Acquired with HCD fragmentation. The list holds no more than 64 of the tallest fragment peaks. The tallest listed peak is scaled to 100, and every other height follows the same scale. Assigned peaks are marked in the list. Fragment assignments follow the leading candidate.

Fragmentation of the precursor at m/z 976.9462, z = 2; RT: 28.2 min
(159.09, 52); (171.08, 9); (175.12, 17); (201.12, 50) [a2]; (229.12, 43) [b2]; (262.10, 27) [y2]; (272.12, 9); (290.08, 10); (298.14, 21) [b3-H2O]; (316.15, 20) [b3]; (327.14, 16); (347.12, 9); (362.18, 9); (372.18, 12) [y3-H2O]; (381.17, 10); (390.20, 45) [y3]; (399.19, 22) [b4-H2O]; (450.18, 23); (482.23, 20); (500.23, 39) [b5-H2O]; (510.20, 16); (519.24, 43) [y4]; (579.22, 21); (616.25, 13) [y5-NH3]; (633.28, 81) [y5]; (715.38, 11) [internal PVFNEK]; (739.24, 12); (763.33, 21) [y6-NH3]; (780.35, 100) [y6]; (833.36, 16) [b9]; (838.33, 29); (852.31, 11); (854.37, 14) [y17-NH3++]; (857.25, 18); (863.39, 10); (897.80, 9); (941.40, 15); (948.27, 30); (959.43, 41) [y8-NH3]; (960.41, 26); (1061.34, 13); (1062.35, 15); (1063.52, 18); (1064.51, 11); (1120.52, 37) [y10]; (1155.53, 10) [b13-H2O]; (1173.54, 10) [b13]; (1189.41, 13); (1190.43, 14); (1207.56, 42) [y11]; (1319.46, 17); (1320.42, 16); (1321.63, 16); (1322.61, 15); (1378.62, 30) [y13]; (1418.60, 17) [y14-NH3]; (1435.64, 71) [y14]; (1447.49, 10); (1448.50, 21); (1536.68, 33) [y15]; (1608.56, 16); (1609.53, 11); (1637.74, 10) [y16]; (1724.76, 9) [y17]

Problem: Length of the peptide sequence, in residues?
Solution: It has 19 residues.

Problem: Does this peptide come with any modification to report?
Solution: No reportable modification.

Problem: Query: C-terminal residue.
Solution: Glutamate (E)

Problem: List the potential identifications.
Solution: DLSTTGGNSGSPVFNEKNE [very strong]

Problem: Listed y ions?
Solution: y2, y3, y4, y5, y6, y10, y11, y13, y14, y15, y16 and y17.

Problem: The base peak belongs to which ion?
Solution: The m/z 780.35 peak is y6, meaning the last 6 residues (FNEKNE), charge 1+.